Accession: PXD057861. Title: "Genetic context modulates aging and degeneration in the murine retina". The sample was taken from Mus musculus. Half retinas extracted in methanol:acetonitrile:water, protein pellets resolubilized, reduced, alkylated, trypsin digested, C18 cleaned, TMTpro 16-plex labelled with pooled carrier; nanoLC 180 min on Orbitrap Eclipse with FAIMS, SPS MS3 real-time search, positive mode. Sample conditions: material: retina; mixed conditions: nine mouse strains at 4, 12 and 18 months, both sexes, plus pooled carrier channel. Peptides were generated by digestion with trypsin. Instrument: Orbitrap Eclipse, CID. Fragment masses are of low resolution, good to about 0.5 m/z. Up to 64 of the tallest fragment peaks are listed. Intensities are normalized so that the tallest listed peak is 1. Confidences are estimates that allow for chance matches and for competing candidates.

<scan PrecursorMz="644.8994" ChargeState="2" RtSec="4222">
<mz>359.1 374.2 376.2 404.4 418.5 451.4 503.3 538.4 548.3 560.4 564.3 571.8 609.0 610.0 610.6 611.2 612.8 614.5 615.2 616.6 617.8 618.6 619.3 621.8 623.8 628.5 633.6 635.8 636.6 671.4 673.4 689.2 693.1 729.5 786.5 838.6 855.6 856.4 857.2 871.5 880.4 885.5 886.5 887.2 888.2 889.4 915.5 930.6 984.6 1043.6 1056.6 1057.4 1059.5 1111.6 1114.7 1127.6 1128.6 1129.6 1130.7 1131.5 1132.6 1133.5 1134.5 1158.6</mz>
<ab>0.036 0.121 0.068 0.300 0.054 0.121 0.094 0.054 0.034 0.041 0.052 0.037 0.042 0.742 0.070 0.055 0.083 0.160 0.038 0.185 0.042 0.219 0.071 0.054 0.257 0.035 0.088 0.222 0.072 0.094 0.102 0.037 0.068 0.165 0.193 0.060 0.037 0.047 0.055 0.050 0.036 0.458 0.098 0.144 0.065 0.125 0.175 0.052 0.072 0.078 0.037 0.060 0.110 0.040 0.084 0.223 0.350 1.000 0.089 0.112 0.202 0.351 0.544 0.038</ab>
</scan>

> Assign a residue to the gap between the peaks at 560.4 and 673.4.
Taking the difference yields 113.0, in agreement with leucine or isoleucine (L/I), residue mass 113.1.

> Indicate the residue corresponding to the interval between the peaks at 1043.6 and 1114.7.
The interval measures 71.1 and matches alanine (A), residue mass 71.0.

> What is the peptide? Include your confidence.
[TMTpro]-VVLIGEQAR
Confidence: 99%

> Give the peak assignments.
885.5 -> y8, 404.4 -> b1, 635.8 -> precursor-H2O++, 786.5 -> y7 or b5, 616.6 -> b3, 915.5 -> b6, 729.5 -> b4, 374.2 -> y3, 673.4 -> y6, 886.5 -> y8 isotope, 503.3 -> b2 or y4, 1114.7 -> b8, 1043.6 -> b7, 376.2 -> a1, 560.4 -> y5

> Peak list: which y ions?
y3, y5, y6 and y8.

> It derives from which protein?
Guanylate cyclase soluble subunit alpha-1 (Gucy1a1, Q9ERL9), residues 412 to 420.

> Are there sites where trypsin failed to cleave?
Missed cleavages: none.

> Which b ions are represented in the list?
b1, b3, b4, b6, b7 and b8.